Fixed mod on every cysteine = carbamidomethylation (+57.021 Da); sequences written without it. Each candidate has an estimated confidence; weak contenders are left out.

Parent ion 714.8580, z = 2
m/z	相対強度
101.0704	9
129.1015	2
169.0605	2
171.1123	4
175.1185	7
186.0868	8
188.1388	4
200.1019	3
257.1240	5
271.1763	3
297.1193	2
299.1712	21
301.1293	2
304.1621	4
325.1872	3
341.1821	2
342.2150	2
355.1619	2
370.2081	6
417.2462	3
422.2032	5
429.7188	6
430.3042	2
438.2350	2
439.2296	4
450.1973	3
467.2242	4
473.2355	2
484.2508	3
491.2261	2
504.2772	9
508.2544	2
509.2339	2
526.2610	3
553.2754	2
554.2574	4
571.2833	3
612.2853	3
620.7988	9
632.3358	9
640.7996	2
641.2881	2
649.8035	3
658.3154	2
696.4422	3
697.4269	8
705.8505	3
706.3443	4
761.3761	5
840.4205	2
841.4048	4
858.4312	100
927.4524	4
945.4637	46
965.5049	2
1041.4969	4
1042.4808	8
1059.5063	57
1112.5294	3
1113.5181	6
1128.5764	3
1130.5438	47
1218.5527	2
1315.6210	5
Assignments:
- 175.1185: y1 +R
- 304.1621: y2 +E
- 417.2462: y3 +L
- 504.2772: y4 +S
- 632.3358: y5 +Q
- 761.3761: y6 +E
- 858.4312: y7 +P
- 429.7188: y7(2+)
- 945.4637: y8 +S
- 473.2355: y8(2+)
- 1059.5063: y9 +N
- 1130.5438: y10 +A
- 1315.6210: y12 +GQ
- 658.3154: y12(2+)
- 171.1123: b2 +LG
- 299.1712: b3 +Q
- 370.2081: b4 +A
- 484.2508: b5 +N
- 571.2833: b6 +S
- 840.4205: y7-18
- 841.4048: y7-17
- 927.4524: y8-18
- 1041.4969: y9-18
- 1042.4808: y9-17
- 1112.5294: y10-18
- 1113.5181: y10-17
- 620.7988: y11-18(2+)
- 649.8035: y12-17(2+)
- 467.2242: b5-17
- 553.2754: b6-18
- 554.2574: b6-17
- 271.1763: a3
- 342.2150: a4
- 705.8505: prec-18(2+)
- 706.3443: prec-17(2+)
- 186.0868: GQ internal
- 200.1019: QA internal
- 257.1240: GQA internal
- 355.1619: PEQ internal
- 101.0704: immonium Q
Assignment: LGQANSPEQSLER
Probability correct: 0.99
Modifications: none; Formula: C58H97N19O23; Theoretical neutral mass: 1427.7005 Da; Precursor mass error: +0.7 ppm; Bond coverage: 12 of 12; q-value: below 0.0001; Precursor neutral mass: 1427.701 Da

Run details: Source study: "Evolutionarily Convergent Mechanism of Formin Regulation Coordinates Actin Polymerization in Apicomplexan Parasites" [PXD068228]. The sample was taken from Toxoplasma gondii ME49. Proteolysis was carried out with trypsin. The instrument used was Orbitrap Eclipse.